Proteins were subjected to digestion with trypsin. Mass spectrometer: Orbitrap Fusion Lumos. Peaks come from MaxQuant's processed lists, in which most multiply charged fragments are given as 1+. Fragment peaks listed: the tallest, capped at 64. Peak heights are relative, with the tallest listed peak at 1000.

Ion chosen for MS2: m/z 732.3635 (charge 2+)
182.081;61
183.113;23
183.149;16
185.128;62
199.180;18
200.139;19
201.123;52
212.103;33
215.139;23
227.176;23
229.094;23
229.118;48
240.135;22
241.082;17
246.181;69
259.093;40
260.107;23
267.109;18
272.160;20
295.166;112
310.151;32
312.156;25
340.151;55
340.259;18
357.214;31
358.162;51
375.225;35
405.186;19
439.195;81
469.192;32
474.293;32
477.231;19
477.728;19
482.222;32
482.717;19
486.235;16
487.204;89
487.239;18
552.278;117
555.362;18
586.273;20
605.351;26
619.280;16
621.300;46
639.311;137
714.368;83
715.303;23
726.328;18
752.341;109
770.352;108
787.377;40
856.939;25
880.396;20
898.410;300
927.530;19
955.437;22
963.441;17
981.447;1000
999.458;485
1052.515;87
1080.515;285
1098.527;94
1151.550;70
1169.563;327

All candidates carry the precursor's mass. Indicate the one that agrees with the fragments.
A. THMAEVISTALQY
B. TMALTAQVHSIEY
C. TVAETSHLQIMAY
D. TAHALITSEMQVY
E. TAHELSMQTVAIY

TAHELSMQTVAIY, candidate E. Matched b and y fragment ions: 1 for A, 1 for B, 4 for C, 2 for D and 11 for E.

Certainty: almost certain, 99%
Interpreted peaks:
b9-H2O: 981.447
b9: 999.458
b11: 1169.563
b8: 898.410
b10-H2O: 1080.515
b6: 639.311
b5: 552.278
y2: 295.166
b7-H2O: 752.341
b7: 770.352
b10: 1098.527
b4: 439.195
b11-H2O: 1151.550
internal-AI: 185.128
y1: 182.081
internal-LS: 201.123
b6-H2O: 621.300
b3: 310.151
internal-LS-H2O: 183.113
internal-MQ: 260.107
b8-H2O: 880.396
internal-TVA: 272.160
internal-HE: 267.109